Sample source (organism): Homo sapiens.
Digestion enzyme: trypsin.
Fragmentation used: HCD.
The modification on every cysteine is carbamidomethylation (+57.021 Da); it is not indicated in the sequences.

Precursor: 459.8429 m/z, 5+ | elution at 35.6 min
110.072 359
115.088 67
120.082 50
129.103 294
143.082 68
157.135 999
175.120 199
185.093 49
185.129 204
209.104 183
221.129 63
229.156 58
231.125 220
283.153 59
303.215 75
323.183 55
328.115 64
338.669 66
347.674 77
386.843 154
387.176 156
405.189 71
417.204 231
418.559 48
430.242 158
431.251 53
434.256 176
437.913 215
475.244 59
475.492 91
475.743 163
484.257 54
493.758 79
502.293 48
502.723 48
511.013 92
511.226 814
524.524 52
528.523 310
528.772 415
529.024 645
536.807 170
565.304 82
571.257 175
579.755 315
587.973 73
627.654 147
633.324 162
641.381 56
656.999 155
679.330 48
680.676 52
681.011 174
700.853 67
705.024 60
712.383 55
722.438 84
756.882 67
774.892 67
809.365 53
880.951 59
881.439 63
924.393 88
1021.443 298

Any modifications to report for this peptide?
Negative.

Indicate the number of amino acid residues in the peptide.
Peptide length = 20 residues.

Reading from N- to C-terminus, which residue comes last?
R, that is, arginine.

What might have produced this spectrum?
1) AIAAAHTFLLKHPDDEMMKR (prob. 99%)

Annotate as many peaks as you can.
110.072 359 H immonium
115.088 67 AA-CO internal
120.082 50 F immonium
129.103 294 none
143.082 68 AA internal
157.135 999 a_2
175.120 199 y_1
185.093 49 none
185.129 204 b_2
209.104 183 AH internal
221.129 63 none
229.156 58 none
231.125 220 none
283.153 59 y_4^2
303.215 75 y_2
323.183 55 none
328.115 64 PDD internal
338.669 66 y_5-H2O^2
347.674 77 y_5^2
386.843 154 y_9^3
387.176 156 y_9^3 M+1
405.189 71 y_6^2
417.204 231 none
418.559 48 none
430.242 158 none
431.251 53 none
434.256 176 y_3
437.913 215 none
475.244 59 none
475.492 91 none
475.743 163 none
484.257 54 none
493.758 79 none
502.293 48 none
502.723 48 none
511.013 92 none
511.226 814 y_8^2
524.524 52 none
528.523 310 none
528.772 415 none
529.024 645 none
536.807 170 none
565.304 82 y_4
571.257 175 none
579.755 315 y_9^2
587.973 73 none
627.654 147 none
633.324 162 y_15^3
641.381 56 none
656.999 155 y_16^3
679.330 48 none
680.676 52 y_17^3
681.011 174 none
700.853 67 none
705.024 60 none
712.383 55 none
722.438 84 none
756.882 67 y_12^2
774.892 67 none
809.365 53 y_6
880.951 59 y_14^2
881.439 63 none
924.393 88 y_7
1021.443 298 y_8

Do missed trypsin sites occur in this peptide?
Cleavage was missed after K11 and K19, for a total of 2.

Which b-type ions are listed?
b2.

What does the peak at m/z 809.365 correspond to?
m/z: 809.365 | Ion: y_6 | Description: the last 6 residues (DEMMKR), charge 1+

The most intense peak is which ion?
The signal at m/z 157.135 is annotated a_2: the first 2 residues (AI), charge 1+, minus CO.